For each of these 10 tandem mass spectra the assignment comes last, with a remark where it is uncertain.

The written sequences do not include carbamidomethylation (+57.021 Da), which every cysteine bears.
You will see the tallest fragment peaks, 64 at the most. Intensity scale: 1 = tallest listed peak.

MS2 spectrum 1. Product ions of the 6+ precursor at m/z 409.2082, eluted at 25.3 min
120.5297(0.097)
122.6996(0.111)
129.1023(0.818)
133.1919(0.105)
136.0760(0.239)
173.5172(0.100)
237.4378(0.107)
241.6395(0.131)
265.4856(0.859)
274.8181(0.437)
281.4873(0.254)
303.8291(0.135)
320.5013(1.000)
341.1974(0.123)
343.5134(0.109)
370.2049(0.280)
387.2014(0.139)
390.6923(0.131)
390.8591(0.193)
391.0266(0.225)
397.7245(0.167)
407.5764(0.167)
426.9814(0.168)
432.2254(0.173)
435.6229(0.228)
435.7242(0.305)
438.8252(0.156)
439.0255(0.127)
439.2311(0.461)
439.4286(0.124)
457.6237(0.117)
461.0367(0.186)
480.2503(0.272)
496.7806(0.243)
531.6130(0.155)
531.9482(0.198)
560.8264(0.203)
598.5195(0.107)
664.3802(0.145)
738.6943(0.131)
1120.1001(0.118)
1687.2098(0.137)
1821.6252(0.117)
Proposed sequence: DQQDKDKDEEVKKEAPKTRY (probable)
Calculated mass: 2449.2085 Da; Cleavages seen: 5 of 19; Precursor neutral mass: 2449.206 Da
Peak labels:
120.5297(0.097) unassigned
122.6996(0.111) unassigned
129.1023(0.818) unassigned
133.1919(0.105) unassigned
136.0760(0.239) imm(Y)
173.5172(0.100) unassigned
237.4378(0.107) unassigned
241.6395(0.131) unassigned
265.4856(0.859) unassigned
274.8181(0.437) unassigned
281.4873(0.254) unassigned
303.8291(0.135) unassigned
320.5013(1.000) unassigned
341.1974(0.123) unassigned
343.5134(0.109) unassigned
370.2049(0.280) unassigned
387.2014(0.139) unassigned
390.6923(0.131) unassigned
390.8591(0.193) unassigned
391.0266(0.225) unassigned
397.7245(0.167) unassigned
407.5764(0.167) unassigned
426.9814(0.168) unassigned
432.2254(0.173) unassigned
435.6229(0.228) unassigned
435.7242(0.305) unassigned
438.8252(0.156) unassigned
439.0255(0.127) unassigned
439.2311(0.461) y3+
439.4286(0.124) unassigned
457.6237(0.117) unassigned
461.0367(0.186) unassigned
480.2503(0.272) unassigned
496.7806(0.243) y8++
531.6130(0.155) y13+++
531.9482(0.198) y13+++ iso1
560.8264(0.203) y9++
598.5195(0.107) unassigned
664.3802(0.145) y5+
738.6943(0.131) unassigned
1120.1001(0.118) unassigned
1687.2098(0.137) unassigned
1821.6252(0.117) unassigned

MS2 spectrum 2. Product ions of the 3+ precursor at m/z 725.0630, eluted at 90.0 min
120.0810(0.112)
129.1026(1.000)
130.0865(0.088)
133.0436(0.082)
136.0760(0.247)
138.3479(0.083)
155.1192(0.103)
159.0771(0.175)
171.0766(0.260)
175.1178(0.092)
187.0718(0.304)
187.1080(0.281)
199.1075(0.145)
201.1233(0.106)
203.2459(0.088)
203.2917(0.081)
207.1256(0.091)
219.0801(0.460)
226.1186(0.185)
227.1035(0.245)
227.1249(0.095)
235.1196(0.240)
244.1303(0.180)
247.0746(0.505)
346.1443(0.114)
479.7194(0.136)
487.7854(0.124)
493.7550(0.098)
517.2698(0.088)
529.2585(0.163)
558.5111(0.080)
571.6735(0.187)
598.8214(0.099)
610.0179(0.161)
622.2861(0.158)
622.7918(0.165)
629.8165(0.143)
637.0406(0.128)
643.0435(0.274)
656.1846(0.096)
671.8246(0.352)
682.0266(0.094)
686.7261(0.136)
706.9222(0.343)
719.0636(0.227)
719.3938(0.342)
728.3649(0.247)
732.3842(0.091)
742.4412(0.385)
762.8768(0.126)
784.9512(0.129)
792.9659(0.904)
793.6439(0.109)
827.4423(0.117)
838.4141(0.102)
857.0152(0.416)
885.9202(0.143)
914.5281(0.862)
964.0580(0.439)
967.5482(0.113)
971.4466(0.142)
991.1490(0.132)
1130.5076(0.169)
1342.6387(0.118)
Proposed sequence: DMVDKTAGLARDVSAKVRQL (probable)
Calculated mass: 2172.1685 Da; Cleavages seen: 7 of 19; Precursor neutral mass: 2172.167 Da
Peak labels:
120.0810(0.112) unassigned
129.1026(1.000) unassigned
130.0865(0.088) unassigned
133.0436(0.082) unassigned
136.0760(0.247) unassigned
138.3479(0.083) unassigned
155.1192(0.103) unassigned
159.0771(0.175) unassigned
171.0766(0.260) unassigned
175.1178(0.092) unassigned
187.0718(0.304) unassigned
187.1080(0.281) unassigned
199.1075(0.145) unassigned
201.1233(0.106) unassigned
203.2459(0.088) unassigned
203.2917(0.081) unassigned
207.1256(0.091) unassigned
219.0801(0.460) a2+
226.1186(0.185) unassigned
227.1035(0.245) unassigned
227.1249(0.095) unassigned
235.1196(0.240) unassigned
244.1303(0.180) unassigned
247.0746(0.505) b2+
346.1443(0.114) b3+
479.7194(0.136) unassigned
487.7854(0.124) unassigned
493.7550(0.098) unassigned
517.2698(0.088) unassigned
529.2585(0.163) unassigned
558.5111(0.080) unassigned
571.6735(0.187) unassigned
598.8214(0.099) unassigned
610.0179(0.161) y17+++
622.2861(0.158) unassigned
622.7918(0.165) unassigned
629.8165(0.143) unassigned
637.0406(0.128) unassigned
643.0435(0.274) y18+++
656.1846(0.096) unassigned
671.8246(0.352) unassigned
682.0266(0.094) unassigned
686.7261(0.136) y19+++
706.9222(0.343) y13++
719.0636(0.227) parent-H2O+++
719.3938(0.342) parent-NH3+++
728.3649(0.247) unassigned
732.3842(0.091) unassigned
742.4412(0.385) y14++
762.8768(0.126) unassigned
784.9512(0.129) unassigned
792.9659(0.904) y15++
793.6439(0.109) unassigned
827.4423(0.117) unassigned
838.4141(0.102) unassigned
857.0152(0.416) y16++
885.9202(0.143) unassigned
914.5281(0.862) y17++
964.0580(0.439) y18++
967.5482(0.113) unassigned
971.4466(0.142) unassigned
991.1490(0.132) unassigned
1130.5076(0.169) unassigned
1342.6387(0.118) unassigned

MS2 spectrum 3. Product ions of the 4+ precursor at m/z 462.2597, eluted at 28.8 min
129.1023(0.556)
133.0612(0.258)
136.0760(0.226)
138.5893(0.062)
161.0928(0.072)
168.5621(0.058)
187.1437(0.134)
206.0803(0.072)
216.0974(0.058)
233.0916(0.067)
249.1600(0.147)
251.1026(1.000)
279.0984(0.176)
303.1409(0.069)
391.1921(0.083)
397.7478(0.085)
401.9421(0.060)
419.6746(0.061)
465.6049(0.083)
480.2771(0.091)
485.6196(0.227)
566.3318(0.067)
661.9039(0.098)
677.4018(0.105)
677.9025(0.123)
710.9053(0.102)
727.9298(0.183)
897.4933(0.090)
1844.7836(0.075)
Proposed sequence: DYITSKKLHVKNTGKN (probable)
Calculated mass: 1845.0108 Da; Cleavages seen: 5 of 15; Precursor neutral mass: 1845.010 Da
Peak labels:
129.1023(0.556) unassigned
133.0612(0.258) y1+
136.0760(0.226) imm(Y)
138.5893(0.062) unassigned
161.0928(0.072) unassigned
168.5621(0.058) unassigned
187.1437(0.134) unassigned
206.0803(0.072) unassigned
216.0974(0.058) int(NT)
233.0916(0.067) unassigned
249.1600(0.147) unassigned
251.1026(1.000) a2+
279.0984(0.176) b2+
303.1409(0.069) unassigned
391.1921(0.083) unassigned
397.7478(0.085) unassigned
401.9421(0.060) unassigned
419.6746(0.061) unassigned
465.6049(0.083) unassigned
480.2771(0.091) unassigned
485.6196(0.227) y13+++
566.3318(0.067) unassigned
661.9039(0.098) unassigned
677.4018(0.105) y12++
677.9025(0.123) y12++ iso1
710.9053(0.102) unassigned
727.9298(0.183) y13++
897.4933(0.090) y8+
1844.7836(0.075) unassigned

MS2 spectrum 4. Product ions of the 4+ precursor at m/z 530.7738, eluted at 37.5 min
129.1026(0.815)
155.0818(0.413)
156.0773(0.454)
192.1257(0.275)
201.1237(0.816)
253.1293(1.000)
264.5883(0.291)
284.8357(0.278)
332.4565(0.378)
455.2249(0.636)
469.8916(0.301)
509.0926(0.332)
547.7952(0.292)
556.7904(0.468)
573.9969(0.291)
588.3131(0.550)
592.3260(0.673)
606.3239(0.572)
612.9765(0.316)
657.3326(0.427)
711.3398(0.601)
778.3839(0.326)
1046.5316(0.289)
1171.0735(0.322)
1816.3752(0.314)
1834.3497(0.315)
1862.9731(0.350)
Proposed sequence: DERQKLTSPGVPTNDTKPH (probable)
Calculated mass: 2119.0658 Da; Cleavages seen: 6 of 18; Precursor neutral mass: 2119.066 Da
Peak labels:
129.1026(0.815) unassigned
155.0818(0.413) unassigned
156.0773(0.454) y1+
192.1257(0.275) unassigned
201.1237(0.816) unassigned
253.1293(1.000) y2+
264.5883(0.291) unassigned
284.8357(0.278) unassigned
332.4565(0.378) unassigned
455.2249(0.636) y8++
469.8916(0.301) unassigned
509.0926(0.332) unassigned
547.7952(0.292) unassigned
556.7904(0.468) b10++
573.9969(0.291) unassigned
588.3131(0.550) unassigned
592.3260(0.673) unassigned
606.3239(0.572) b11++
612.9765(0.316) unassigned
657.3326(0.427) b5+
711.3398(0.601) y6+
778.3839(0.326) unassigned
1046.5316(0.289) unassigned
1171.0735(0.322) unassigned
1816.3752(0.314) unassigned
1834.3497(0.315) unassigned
1862.9731(0.350) unassigned

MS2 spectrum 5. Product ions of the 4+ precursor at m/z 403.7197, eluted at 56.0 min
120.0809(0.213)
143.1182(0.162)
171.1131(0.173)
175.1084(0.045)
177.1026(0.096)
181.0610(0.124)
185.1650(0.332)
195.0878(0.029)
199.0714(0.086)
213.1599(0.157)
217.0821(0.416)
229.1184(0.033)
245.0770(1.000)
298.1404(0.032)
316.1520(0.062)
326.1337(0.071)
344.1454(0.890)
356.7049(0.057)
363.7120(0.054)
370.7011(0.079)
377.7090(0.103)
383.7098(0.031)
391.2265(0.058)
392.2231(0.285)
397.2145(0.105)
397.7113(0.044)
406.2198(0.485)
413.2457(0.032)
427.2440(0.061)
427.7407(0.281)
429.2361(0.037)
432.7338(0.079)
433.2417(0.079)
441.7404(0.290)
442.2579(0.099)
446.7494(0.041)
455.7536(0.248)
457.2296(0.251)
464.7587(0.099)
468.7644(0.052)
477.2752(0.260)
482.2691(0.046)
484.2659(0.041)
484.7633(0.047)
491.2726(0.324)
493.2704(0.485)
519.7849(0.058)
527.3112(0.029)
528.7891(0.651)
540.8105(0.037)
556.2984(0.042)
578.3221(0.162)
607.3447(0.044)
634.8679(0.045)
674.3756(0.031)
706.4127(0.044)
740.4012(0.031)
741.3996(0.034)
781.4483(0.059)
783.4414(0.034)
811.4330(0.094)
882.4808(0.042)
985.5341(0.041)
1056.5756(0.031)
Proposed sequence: DEVLVAGFGRKGHAVG (confident)
Calculated mass: 1610.8529 Da; Cleavages seen: 8 of 15; Precursor neutral mass: 1610.850 Da
Peak labels:
120.0809(0.213) imm(F)
143.1182(0.162) int(VA-CO)
171.1131(0.173) int(VA)
175.1084(0.045) y2+
177.1026(0.096) unassigned
181.0610(0.124) unassigned
185.1650(0.332) int(VL-CO)
195.0878(0.029) int(GH)
199.0714(0.086) unassigned
213.1599(0.157) int(VL)
217.0821(0.416) a2+
229.1184(0.033) int(EV)
245.0770(1.000) b2+
298.1404(0.032) unassigned
316.1520(0.062) a3+
326.1337(0.071) b3-H2O+
344.1454(0.890) b3+
356.7049(0.057) unassigned
363.7120(0.054) unassigned
370.7011(0.079) unassigned
377.7090(0.103) unassigned
383.7098(0.031) unassigned
391.2265(0.058) y8++
392.2231(0.285) unassigned
397.2145(0.105) unassigned
397.7113(0.044) unassigned
406.2198(0.485) unassigned
413.2457(0.032) unassigned
427.2440(0.061) unassigned
427.7407(0.281) unassigned
429.2361(0.037) a4+
432.7338(0.079) unassigned
433.2417(0.079) unassigned
441.7404(0.290) unassigned
442.2579(0.099) unassigned
446.7494(0.041) unassigned
455.7536(0.248) unassigned
457.2296(0.251) b4+
464.7587(0.099) y9++
468.7644(0.052) unassigned
477.2752(0.260) unassigned
482.2691(0.046) unassigned
484.2659(0.041) unassigned
484.7633(0.047) unassigned
491.2726(0.324) unassigned
493.2704(0.485) y10++
519.7849(0.058) unassigned
527.3112(0.029) unassigned
528.7891(0.651) y11++
540.8105(0.037) unassigned
556.2984(0.042) b5+
578.3221(0.162) y12++
607.3447(0.044) unassigned
634.8679(0.045) y13++
674.3756(0.031) unassigned
706.4127(0.044) unassigned
740.4012(0.031) y15-NH3++
741.3996(0.034) unassigned
781.4483(0.059) y8+
783.4414(0.034) unassigned
811.4330(0.094) unassigned
882.4808(0.042) unassigned
985.5341(0.041) y10+
1056.5756(0.031) y11+

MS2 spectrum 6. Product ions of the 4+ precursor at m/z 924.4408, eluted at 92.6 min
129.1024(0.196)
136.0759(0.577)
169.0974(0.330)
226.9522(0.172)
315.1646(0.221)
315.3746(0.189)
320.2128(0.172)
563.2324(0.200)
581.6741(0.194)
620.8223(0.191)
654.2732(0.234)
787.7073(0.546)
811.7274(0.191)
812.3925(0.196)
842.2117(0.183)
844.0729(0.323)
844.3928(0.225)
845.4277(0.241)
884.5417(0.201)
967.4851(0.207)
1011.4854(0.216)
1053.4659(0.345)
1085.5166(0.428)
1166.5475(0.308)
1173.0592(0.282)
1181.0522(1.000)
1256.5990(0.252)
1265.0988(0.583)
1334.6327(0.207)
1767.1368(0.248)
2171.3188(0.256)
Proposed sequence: DAKNQEFYGLPAPSDEGSVSYQLIAEDSSKKSAY (possible)
Precursor neutral mass: 3693.734 Da
Peak labels:
129.1024(0.196) unassigned
136.0759(0.577) imm(Y)
169.0974(0.330) int(PA)
226.9522(0.172) unassigned
315.1646(0.221) b3+
315.3746(0.189) unassigned
320.2128(0.172) unassigned
563.2324(0.200) unassigned
581.6741(0.194) unassigned
620.8223(0.191) unassigned
654.2732(0.234) unassigned
787.7073(0.546) y22+++
811.7274(0.191) unassigned
812.3925(0.196) unassigned
842.2117(0.183) unassigned
844.0729(0.323) unassigned
844.3928(0.225) unassigned
845.4277(0.241) y15++
884.5417(0.201) unassigned
967.4851(0.207) unassigned
1011.4854(0.216) unassigned
1053.4659(0.345) b9+
1085.5166(0.428) y10+
1166.5475(0.308) b10+
1173.0592(0.282) unassigned
1181.0522(1.000) y22++
1256.5990(0.252) y24-NH3++
1265.0988(0.583) y24++
1334.6327(0.207) b12+
1767.1368(0.248) unassigned
2171.3188(0.256) unassigned

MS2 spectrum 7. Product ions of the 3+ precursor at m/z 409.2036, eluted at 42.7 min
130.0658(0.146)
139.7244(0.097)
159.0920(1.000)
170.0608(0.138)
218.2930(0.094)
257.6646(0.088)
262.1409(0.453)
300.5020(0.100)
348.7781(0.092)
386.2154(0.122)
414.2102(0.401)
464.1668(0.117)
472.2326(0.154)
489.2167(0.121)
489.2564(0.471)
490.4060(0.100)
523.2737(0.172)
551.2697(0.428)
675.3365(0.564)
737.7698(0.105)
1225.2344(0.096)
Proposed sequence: DRAAHWQWR (probable)
Calculated mass: 1224.5901 Da; Cleavages seen: 3 of 8; Precursor neutral mass: 1224.589 Da
Peak labels:
130.0658(0.146) unassigned
139.7244(0.097) unassigned
159.0920(1.000) imm(W)
170.0608(0.138) unassigned
218.2930(0.094) unassigned
257.6646(0.088) unassigned
262.1409(0.453) unassigned
300.5020(0.100) unassigned
348.7781(0.092) unassigned
386.2154(0.122) a4+
414.2102(0.401) b4+
464.1668(0.117) unassigned
472.2326(0.154) y3-NH3+
489.2167(0.121) unassigned
489.2564(0.471) y3+
490.4060(0.100) unassigned
523.2737(0.172) a5+
551.2697(0.428) b5+
675.3365(0.564) y4+
737.7698(0.105) unassigned
1225.2344(0.096) unassigned

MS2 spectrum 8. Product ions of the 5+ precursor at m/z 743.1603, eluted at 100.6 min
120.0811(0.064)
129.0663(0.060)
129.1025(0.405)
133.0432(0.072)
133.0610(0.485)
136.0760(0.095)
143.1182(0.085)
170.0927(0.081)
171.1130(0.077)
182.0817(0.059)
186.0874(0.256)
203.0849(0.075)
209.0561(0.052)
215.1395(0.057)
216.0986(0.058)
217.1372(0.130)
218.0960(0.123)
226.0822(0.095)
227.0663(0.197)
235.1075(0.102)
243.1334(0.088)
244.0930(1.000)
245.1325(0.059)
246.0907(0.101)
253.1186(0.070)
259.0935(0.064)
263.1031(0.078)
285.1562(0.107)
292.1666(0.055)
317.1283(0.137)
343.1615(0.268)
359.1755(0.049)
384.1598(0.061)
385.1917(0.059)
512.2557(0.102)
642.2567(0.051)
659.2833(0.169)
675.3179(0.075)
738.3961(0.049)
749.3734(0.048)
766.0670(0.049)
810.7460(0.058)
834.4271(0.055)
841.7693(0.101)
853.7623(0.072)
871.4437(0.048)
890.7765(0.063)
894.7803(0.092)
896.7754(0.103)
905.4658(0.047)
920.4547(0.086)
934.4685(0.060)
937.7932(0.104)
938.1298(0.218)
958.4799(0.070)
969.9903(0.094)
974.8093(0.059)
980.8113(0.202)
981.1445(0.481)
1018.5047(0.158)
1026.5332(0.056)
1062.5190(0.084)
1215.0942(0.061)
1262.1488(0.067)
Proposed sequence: DQVANMIEECGGIDKIEALQSHEKVEIYKMAY (probable)
Calculated mass: 3710.7630 Da; Cleavages seen: 15 of 31; Precursor neutral mass: 3710.765 Da
Peak labels:
120.0811(0.064) unassigned
129.0663(0.060) unassigned
129.1025(0.405) unassigned
133.0432(0.072) imm(C(cam))
133.0610(0.485) unassigned
136.0760(0.095) imm(Y)
143.1182(0.085) unassigned
170.0927(0.081) unassigned
171.1130(0.077) unassigned
182.0817(0.059) y1+
186.0874(0.256) unassigned
203.0849(0.075) unassigned
209.0561(0.052) unassigned
215.1395(0.057) unassigned
216.0986(0.058) a2+
217.1372(0.130) unassigned
218.0960(0.123) unassigned
226.0822(0.095) b2-H2O+
227.0663(0.197) b2-NH3+
235.1075(0.102) y2-H2O+
243.1334(0.088) unassigned
244.0930(1.000) b2+
245.1325(0.059) unassigned
246.0907(0.101) unassigned
253.1186(0.070) y2+
259.0935(0.064) unassigned
263.1031(0.078) unassigned
285.1562(0.107) int(VAN)
292.1666(0.055) unassigned
317.1283(0.137) int(ANM)
343.1615(0.268) b3+
359.1755(0.049) int(NMI)
384.1598(0.061) y3+
385.1917(0.059) unassigned
512.2557(0.102) y4+
642.2567(0.051) b6-NH3+
659.2833(0.169) b6+
675.3179(0.075) y5+
738.3961(0.049) unassigned
749.3734(0.048) y12++
766.0670(0.049) unassigned
810.7460(0.058) unassigned
834.4271(0.055) unassigned
841.7693(0.101) unassigned
853.7623(0.072) unassigned
871.4437(0.048) unassigned
890.7765(0.063) unassigned
894.7803(0.092) y23+++
896.7754(0.103) unassigned
905.4658(0.047) y15++
920.4547(0.086) unassigned
934.4685(0.060) unassigned
937.7932(0.104) y24+++
938.1298(0.218) y24+++ iso1
958.4799(0.070) unassigned
969.9903(0.094) y16++
974.8093(0.059) unassigned
980.8113(0.202) y25+++
981.1445(0.481) y25+++ iso1
1018.5047(0.158) y26+++
1026.5332(0.056) y17++
1062.5190(0.084) unassigned
1215.0942(0.061) unassigned
1262.1488(0.067) unassigned

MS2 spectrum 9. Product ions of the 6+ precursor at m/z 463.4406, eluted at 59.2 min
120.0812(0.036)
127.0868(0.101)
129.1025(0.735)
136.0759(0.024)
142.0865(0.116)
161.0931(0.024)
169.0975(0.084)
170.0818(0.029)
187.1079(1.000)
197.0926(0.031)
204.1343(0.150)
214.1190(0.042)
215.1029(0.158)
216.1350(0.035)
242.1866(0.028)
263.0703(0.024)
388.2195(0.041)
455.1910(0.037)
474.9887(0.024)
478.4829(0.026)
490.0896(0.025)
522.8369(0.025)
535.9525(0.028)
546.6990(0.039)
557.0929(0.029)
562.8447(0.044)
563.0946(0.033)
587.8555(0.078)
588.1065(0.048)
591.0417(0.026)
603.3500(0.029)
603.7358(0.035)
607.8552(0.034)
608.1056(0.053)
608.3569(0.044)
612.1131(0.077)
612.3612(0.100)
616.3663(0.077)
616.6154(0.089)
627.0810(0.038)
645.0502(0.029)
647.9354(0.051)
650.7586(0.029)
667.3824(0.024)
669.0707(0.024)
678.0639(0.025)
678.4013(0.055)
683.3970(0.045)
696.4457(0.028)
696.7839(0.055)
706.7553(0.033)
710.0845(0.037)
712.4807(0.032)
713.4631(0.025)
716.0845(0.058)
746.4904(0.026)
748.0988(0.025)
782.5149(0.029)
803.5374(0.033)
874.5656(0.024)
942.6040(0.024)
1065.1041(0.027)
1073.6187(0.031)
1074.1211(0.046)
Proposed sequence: DVVNTCHAAGISKKTVKLRPIAVIKG (probable)
Calculated mass: 2774.5953 Da; Cleavages seen: 8 of 25; Precursor neutral mass: 2774.600 Da
Peak labels:
120.0812(0.036) unassigned
127.0868(0.101) unassigned
129.1025(0.735) unassigned
136.0759(0.024) unassigned
142.0865(0.116) unassigned
161.0931(0.024) unassigned
169.0975(0.084) unassigned
170.0818(0.029) unassigned
187.1079(1.000) a2+
197.0926(0.031) b2-H2O+
204.1343(0.150) y2+
214.1190(0.042) unassigned
215.1029(0.158) b2+
216.1350(0.035) unassigned
242.1866(0.028) unassigned
263.0703(0.024) unassigned
388.2195(0.041) unassigned
455.1910(0.037) unassigned
474.9887(0.024) y13+++
478.4829(0.026) unassigned
490.0896(0.025) unassigned
522.8369(0.025) unassigned
535.9525(0.028) unassigned
546.6990(0.039) y15+++
557.0929(0.029) unassigned
562.8447(0.044) unassigned
563.0946(0.033) unassigned
587.8555(0.078) unassigned
588.1065(0.048) unassigned
591.0417(0.026) unassigned
603.3500(0.029) unassigned
603.7358(0.035) unassigned
607.8552(0.034) unassigned
608.1056(0.053) unassigned
608.3569(0.044) unassigned
612.1131(0.077) unassigned
612.3612(0.100) unassigned
616.3663(0.077) unassigned
616.6154(0.089) unassigned
627.0810(0.038) y18+++
645.0502(0.029) unassigned
647.9354(0.051) y12++
650.7586(0.029) y19+++
667.3824(0.024) unassigned
669.0707(0.024) unassigned
678.0639(0.025) unassigned
678.4013(0.055) unassigned
683.3970(0.045) unassigned
696.4457(0.028) y20+++
696.7839(0.055) y20+++ iso1
706.7553(0.033) unassigned
710.0845(0.037) unassigned
712.4807(0.032) unassigned
713.4631(0.025) unassigned
716.0845(0.058) unassigned
746.4904(0.026) unassigned
748.0988(0.025) unassigned
782.5149(0.029) unassigned
803.5374(0.033) unassigned
874.5656(0.024) unassigned
942.6040(0.024) unassigned
1065.1041(0.027) unassigned
1073.6187(0.031) unassigned
1074.1211(0.046) unassigned

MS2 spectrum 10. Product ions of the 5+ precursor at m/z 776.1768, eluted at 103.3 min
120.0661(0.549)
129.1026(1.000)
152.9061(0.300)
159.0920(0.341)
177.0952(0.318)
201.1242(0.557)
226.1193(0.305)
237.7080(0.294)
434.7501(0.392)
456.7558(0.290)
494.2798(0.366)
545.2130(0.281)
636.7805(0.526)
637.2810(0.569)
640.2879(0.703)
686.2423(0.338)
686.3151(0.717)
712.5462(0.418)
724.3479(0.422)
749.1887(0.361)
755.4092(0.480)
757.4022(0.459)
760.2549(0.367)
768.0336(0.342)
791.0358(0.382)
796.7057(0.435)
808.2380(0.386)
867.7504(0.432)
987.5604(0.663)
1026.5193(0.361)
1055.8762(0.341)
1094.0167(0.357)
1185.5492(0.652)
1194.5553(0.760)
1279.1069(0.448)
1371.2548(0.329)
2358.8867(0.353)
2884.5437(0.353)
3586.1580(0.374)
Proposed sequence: DKAMGHPCEVFVIDTRTIDDSVSSQTPTLKWEIT (possible)
Precursor neutral mass: 3875.848 Da
Peak labels:
120.0661(0.549) y1+
129.1026(1.000) unassigned
152.9061(0.300) unassigned
159.0920(0.341) imm(W)
177.0952(0.318) unassigned
201.1242(0.557) unassigned
226.1193(0.305) b2-H2O+
237.7080(0.294) unassigned
434.7501(0.392) unassigned
456.7558(0.290) unassigned
494.2798(0.366) y8++
545.2130(0.281) unassigned
636.7805(0.526) b11++
637.2810(0.569) b11++ iso1
640.2879(0.703) b6+
686.2423(0.338) unassigned
686.3151(0.717) b12++
712.5462(0.418) unassigned
724.3479(0.422) unassigned
749.1887(0.361) unassigned
755.4092(0.480) int(PTLKWE)
757.4022(0.459) unassigned
760.2549(0.367) unassigned
768.0336(0.342) unassigned
791.0358(0.382) unassigned
796.7057(0.435) b21+++
808.2380(0.386) unassigned
867.7504(0.432) unassigned
987.5604(0.663) y8+
1026.5193(0.361) unassigned
1055.8762(0.341) unassigned
1094.0167(0.357) unassigned
1185.5492(0.652) b21-H2O++
1194.5553(0.760) b21++
1279.1069(0.448) unassigned
1371.2548(0.329) unassigned
2358.8867(0.353) unassigned
2884.5437(0.353) unassigned
3586.1580(0.374) unassigned

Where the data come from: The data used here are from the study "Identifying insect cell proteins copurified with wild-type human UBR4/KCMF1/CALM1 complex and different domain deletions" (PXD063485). Sample species: Trichoplusia ni. Enzymatic digestion was performed using Asp-N. MS2 spectra: HCD, acquired on Orbitrap Exploris 480.